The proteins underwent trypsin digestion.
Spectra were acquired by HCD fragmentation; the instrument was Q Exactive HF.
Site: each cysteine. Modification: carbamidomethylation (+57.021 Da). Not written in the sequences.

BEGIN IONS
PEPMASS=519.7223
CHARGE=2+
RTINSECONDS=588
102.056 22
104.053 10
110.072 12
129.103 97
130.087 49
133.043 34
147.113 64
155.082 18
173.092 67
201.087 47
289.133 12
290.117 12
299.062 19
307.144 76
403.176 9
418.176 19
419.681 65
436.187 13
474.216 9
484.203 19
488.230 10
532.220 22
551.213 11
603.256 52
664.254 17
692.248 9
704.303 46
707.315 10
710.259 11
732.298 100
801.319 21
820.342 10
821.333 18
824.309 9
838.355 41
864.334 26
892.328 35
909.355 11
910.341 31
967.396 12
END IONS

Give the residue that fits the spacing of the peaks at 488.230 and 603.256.
The distance between the peaks is 115.026, which fits the residue mass of aspartate (D), 115.027.

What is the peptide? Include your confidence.
AEMRDECK [0.99]

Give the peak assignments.
732.298  b6
129.103  y1-18
307.144  y2
173.092  a2
419.681  y6^2
147.113  y1
603.256  b5
130.087  y1-17
201.087  b2
704.303  a6
838.355  y6
892.328  b7
133.043  immonium C(cam)
864.334  a7
532.220  internal EMRD
102.056  immonium E
418.176  y3-18
484.203  y7^2
821.333  y6-17
436.187  y3
967.396  y7
290.117  y2-17
289.133  y2-18
551.213  y4
707.315  y5
820.342  y6-18
104.053  immonium M
488.230  b4
403.176  internal MRD

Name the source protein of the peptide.
Uncharacterized protein LOC116290938 (LOC116290938, A0A6P8HMQ5, Actinia tenebrosa), residues 400 to 407 (not unique: other genes encoding it, 1).

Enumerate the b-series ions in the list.
b2, b4, b5, b6 and b7.